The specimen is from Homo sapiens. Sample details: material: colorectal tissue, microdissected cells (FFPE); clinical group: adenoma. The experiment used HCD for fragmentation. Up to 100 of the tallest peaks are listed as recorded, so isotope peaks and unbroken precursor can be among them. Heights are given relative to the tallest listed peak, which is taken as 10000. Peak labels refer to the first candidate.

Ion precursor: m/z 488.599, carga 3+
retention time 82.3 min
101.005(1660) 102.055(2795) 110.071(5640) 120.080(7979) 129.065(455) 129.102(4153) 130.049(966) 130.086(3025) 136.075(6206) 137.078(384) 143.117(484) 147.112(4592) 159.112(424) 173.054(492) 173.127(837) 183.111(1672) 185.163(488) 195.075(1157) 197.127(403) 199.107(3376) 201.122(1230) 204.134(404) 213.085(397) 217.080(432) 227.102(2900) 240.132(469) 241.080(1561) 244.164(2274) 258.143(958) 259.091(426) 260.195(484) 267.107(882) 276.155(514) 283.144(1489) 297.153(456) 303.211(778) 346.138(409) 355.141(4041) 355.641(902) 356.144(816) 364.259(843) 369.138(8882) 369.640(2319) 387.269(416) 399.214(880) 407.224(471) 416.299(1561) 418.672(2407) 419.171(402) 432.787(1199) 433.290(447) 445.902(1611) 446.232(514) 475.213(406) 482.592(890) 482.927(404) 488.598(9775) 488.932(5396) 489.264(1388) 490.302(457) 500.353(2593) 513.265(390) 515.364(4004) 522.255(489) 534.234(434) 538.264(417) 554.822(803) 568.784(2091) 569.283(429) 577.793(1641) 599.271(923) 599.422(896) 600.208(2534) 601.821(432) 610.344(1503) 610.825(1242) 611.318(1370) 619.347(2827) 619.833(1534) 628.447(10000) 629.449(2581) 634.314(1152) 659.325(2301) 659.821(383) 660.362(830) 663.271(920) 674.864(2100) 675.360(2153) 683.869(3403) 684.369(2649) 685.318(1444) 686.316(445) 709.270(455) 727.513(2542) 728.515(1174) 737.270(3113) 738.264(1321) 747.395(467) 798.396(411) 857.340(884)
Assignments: y5+ 628.447, precursor+++ 488.598, b6++ 369.138, imm H 110.071, precursor+++ 13C 488.932, y1+ 147.112, y1-H2O+ 129.102, y4+ 515.364, y11++ 683.869, a2+ 199.107, b6+ 737.270, y1-NH3+ 130.086, b2+ 227.102, y10++ 619.347, imm E 102.055, y11++ 13C 684.369, y5+ 13C 629.449, y6+ 727.513, b5+ 600.208, b7++ 418.672, b6++ 13C 369.640, y11-NH3++ 675.360, y11-H2O++ 674.864, int EE-H2O 241.080, y3+ 416.299, y10-H2O++ 610.344, precursor+++ 13C2 489.264, y10-NH3++ 610.825, y7++ 432.787, y6+ 13C 728.515, precursor-H2O+++ 482.592, y6++ 364.259, y9++ 554.822, y2+ 303.211, y8++ 490.302, a6+ 709.270, y7++ 13C 433.290, int EE 259.091, b8++ 475.213, precursor-H2O+++ 13C 482.927, b7++ 13C 419.171
Candidate peptides:
#1 PEEEDHVLVLRK | 99%
Formula: C64H106N18O21; Monoisotopic mass: 1462.7780 Da; Share of listed intensity explained: 62%; Bond coverage: 11 of 11; Source protein: Protein disulfide-isomerase (P4HB, P07237); Residues: 20-31; Species: Homo sapiens